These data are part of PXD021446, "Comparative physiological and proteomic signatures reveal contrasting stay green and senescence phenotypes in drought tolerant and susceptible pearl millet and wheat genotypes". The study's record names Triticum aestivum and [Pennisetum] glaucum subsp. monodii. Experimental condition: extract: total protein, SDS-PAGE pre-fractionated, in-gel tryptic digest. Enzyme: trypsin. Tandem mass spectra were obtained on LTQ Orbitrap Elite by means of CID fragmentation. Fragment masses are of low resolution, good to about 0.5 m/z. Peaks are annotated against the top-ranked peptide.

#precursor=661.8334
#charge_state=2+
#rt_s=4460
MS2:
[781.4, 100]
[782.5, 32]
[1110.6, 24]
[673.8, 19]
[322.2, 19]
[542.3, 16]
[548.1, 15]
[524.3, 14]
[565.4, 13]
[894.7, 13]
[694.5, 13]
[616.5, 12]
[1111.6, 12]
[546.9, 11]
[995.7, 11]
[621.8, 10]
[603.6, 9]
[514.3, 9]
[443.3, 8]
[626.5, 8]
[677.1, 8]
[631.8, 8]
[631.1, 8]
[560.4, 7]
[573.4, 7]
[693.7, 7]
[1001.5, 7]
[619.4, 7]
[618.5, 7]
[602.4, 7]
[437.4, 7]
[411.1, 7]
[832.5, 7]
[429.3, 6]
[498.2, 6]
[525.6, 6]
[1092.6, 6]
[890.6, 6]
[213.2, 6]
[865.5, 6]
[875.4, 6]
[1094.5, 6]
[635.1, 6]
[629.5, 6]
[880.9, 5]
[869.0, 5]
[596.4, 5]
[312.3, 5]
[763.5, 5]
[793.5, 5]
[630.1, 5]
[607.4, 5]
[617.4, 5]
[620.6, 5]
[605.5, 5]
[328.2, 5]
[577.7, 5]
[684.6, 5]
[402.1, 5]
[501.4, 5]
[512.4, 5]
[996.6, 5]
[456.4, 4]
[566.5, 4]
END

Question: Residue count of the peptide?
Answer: It contains 11 residues.

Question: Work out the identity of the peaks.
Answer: b2 = 213.2, y2 = 322.2, b3 = 328.2, b4 = 429.3, y3 = 437.4, b5 = 542.3, y9-H2O 2+ = 546.9, y4 = 565.4, y4 M+1 = 566.5, y10 2+ = 605.5, b6 = 629.5, y5 = 694.5, y6 = 781.4, y6 M+1 = 782.5, y7 = 894.7, y8 = 995.7, y8 M+1 = 996.6, b9 = 1001.5, y9-H2O = 1092.6, y9 = 1110.6, y9 M+1 = 1111.6

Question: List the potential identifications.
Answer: LVDTLSEQDFR [0.99]